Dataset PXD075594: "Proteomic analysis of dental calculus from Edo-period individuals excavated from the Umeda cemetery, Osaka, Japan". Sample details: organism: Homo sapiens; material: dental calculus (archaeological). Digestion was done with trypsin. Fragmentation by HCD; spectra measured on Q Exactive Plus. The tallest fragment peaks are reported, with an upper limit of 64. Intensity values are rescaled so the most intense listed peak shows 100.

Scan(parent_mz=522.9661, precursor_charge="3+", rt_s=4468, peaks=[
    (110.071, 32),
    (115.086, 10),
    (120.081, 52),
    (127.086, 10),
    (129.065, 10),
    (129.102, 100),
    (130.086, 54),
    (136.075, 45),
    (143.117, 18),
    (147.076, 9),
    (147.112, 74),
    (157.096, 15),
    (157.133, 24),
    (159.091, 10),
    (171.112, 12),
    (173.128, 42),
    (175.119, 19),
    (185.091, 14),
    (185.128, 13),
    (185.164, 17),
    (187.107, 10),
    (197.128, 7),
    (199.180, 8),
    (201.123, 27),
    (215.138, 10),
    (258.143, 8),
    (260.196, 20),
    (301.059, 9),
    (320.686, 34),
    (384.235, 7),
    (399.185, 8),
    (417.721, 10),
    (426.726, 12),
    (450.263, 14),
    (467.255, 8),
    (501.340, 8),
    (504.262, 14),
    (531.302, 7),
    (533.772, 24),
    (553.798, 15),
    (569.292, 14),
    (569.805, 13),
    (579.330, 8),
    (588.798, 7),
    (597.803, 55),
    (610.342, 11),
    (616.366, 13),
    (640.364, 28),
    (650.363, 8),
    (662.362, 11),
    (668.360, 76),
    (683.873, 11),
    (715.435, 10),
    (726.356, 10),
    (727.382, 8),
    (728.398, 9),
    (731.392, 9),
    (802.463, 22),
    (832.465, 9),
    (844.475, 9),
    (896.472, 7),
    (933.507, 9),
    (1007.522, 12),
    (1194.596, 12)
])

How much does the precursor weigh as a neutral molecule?
1565.876 Da, where the mass equals 3 times (m/z − 1.00728).

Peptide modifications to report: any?
Yes. Modification entry: deamidation on N10.

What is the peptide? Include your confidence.
- GGLRFHPSVN(+0.98)AGIIK [90%]

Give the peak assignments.
147.112 is y_1; 260.196 is y_2; 501.340 is y_5; 616.366 is y_6; 715.435 is y_7; 802.463 is y_8; 450.263 is y_9²⁺; 384.235 is b_4; 531.302 is b_5; 668.360 is b_6; 426.726 is b_8²⁺; 533.772 is b_10²⁺; 569.292 is b_11²⁺; 1194.596 is b_12; 597.803 is b_12²⁺; 129.102 is y_1-H2O; 130.086 is y_1-NH3; 417.721 is b_8-H2O²⁺; 933.507 is b_9-H2O; 467.255 is b_9-H2O²⁺; 588.798 is b_12-H2O²⁺; 640.364 is a_6; 129.065 is AG internal; 143.117 is GL-CO internal; 157.096 is PS-CO internal; 171.112 is GL internal; 185.091 is PS internal; 187.107 is SV internal; 399.185 is PSVN(+0.98) internal; 110.071 is immonium H; 120.081 is immonium F